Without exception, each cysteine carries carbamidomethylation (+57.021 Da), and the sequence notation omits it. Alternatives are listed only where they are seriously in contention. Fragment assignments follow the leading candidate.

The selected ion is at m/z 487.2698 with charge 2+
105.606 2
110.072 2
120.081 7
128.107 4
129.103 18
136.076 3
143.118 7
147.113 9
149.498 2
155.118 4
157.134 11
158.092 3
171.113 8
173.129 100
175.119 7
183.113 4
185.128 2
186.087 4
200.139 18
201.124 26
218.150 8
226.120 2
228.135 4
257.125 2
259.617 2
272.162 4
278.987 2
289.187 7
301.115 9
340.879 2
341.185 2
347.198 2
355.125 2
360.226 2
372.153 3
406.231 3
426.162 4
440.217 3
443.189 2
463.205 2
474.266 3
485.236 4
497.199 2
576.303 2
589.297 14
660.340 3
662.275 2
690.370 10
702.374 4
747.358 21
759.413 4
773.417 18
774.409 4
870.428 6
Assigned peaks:
mz,ion
147.113,y1 +K
218.150,y2 +A
289.187,y3 +A
360.226,y4 +A
474.266,y5 +N
589.297,y6 +D
702.374,y7 +L
773.417,y8 +A
201.124,b2 +SI
272.162,b3 +A
129.103,y1-H2O
200.139,y2-H2O
183.113,b2-H2O
173.129,a2
157.134,internal-IA-CO
158.092,internal-NA-CO
185.128,internal-IA
186.087,internal-NA
257.125,internal-NAA
301.115,internal-DNA
372.153,internal-DNAA
Proposed peptide: SIALDNAAAK 99%
Modified residues: none; Formula: C41H72N12O15; Calculated monoisotopic mass: 972.5240 Da; Cleavages seen: 8 of 9; Organism: Neurospora crassa

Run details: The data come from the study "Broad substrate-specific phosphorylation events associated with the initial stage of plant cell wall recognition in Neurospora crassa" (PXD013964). Organism of origin: Neurospora crassa. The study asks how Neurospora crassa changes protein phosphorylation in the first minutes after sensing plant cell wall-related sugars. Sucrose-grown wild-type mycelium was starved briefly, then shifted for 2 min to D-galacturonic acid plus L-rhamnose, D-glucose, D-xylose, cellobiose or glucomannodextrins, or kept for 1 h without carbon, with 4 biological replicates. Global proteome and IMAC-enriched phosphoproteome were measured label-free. Experimental condition: strain: FGSC 2489; genotype: wild type; medium: Vogel's salts, pre-grown on 2% sucrose; treatment: D-galacturonic acid + L-rhamnose; dose: 1 mM each; time: 2 minute. Proteolysis was carried out with trypsin. The mass spectrometer used for acquisition was Q Exactive.